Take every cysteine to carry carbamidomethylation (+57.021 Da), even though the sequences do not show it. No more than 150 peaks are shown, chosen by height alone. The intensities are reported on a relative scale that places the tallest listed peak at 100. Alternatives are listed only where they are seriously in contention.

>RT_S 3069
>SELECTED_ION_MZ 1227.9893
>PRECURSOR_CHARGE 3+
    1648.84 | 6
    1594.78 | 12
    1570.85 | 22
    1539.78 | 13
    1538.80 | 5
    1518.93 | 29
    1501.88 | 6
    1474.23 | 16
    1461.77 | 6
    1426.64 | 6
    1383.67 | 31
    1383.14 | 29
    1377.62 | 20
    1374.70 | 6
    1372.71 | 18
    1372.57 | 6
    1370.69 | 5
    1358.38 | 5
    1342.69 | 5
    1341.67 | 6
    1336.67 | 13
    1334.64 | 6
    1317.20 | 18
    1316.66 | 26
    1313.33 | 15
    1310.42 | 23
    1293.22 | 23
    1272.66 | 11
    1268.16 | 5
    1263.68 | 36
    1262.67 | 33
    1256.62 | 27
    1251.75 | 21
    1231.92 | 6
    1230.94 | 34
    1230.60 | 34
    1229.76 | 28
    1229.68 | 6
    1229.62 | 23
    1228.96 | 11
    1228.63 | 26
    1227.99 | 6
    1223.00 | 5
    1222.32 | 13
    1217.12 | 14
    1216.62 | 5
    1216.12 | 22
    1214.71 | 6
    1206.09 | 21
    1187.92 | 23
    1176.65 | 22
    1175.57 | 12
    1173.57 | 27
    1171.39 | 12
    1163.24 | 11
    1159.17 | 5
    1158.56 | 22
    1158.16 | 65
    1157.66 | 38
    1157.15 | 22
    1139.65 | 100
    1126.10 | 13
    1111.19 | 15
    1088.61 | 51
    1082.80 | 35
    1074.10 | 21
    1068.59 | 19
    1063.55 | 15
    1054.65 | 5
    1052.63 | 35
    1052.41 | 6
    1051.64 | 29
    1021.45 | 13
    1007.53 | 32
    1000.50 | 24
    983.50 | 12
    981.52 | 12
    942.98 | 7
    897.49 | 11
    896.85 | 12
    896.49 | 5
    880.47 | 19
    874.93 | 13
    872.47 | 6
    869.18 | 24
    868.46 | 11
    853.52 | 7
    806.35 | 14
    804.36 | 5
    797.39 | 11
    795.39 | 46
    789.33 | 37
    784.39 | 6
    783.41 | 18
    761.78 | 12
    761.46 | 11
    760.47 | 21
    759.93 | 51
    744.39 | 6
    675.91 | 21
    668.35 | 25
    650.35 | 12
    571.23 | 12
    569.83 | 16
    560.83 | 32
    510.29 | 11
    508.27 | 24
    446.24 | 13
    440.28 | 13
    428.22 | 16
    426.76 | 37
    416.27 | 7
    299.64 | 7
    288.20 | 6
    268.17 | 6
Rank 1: DSAPAELVLSDGTLPAPELSAEPAVLSPTPGALVQLR [90%]
PTMs: none
Formula: C163H269N41O55
Matched intensity: 14%
Bond coverage: 13 of 36
Measured neutral mass: 3680.946 Da
Annotation: y2 = 288.20; y3 = 416.27; y11-H2O^2 = 560.83; y11^2 = 569.83; b6 = 571.23; y13^2 = 675.91; b8 = 783.41; y8 = 853.52; b10 = 983.50; y10 = 1051.64; y23^2 = 1157.15; parent-NH3^3 = 1222.32; parent^3 = 1227.99; y12 = 1251.75; b13 = 1256.62; y15-NH3 = 1501.88; y15 = 1518.93

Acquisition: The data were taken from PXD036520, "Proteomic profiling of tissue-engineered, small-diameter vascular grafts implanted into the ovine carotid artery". Organism(s): Ovis aries. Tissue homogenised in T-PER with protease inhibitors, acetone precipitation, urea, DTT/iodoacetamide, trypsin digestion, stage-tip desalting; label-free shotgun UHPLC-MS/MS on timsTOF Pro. Proteins were proteolysed with trypsin. The instrument in this experiment was timsTOF Pro.